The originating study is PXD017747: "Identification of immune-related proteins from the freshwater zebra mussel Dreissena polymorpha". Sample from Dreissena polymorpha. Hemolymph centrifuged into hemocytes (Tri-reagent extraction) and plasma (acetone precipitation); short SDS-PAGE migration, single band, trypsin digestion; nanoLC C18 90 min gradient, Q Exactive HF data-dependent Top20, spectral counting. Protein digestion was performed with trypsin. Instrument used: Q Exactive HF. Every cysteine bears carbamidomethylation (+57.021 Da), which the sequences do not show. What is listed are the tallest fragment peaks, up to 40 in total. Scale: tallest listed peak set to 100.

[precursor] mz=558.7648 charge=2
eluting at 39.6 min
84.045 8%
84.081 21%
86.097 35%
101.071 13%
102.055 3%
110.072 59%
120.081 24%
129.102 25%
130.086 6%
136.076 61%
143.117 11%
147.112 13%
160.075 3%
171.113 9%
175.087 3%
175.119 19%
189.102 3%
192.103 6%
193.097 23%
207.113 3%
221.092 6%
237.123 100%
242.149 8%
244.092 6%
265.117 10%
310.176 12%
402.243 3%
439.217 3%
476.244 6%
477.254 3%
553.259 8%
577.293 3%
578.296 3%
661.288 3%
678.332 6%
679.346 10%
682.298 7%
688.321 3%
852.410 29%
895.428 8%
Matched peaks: 147.112 (y1) | 310.176 (y2) | 439.217 (y3) | 553.259 (y4) | 682.298 (y5) | 852.410 (y7) | 265.117 (b2) | 129.102 (y1-H2O) | 130.086 (y1-NH3) | 237.123 (a2) | 143.117 (internal GL-CO) | 171.113 (internal GL) | 193.097 (internal YG-CO) | 221.092 (internal YG) | 244.092 (internal EN) | 84.045 (Imm-E-H2O) | 84.081 (Imm-K-NH3) | 86.097 (Imm-L/I) | 102.055 (Imm-E) | 136.076 (Imm-Y)
Putative IDs: {"TYGLENEYK": "very strong"}
Molecular formula: C50H73N11O18 | Calculated monoisotopic mass: 1115.5135 Da | Mass error: +1.4 ppm | Cleavages seen: 6 of 8 | Source protein: Xylose isomerase (DPMN_174954, A0A9D4E4B6) | Protein positions: 281-289 | Neutral mass: 1115.515 Da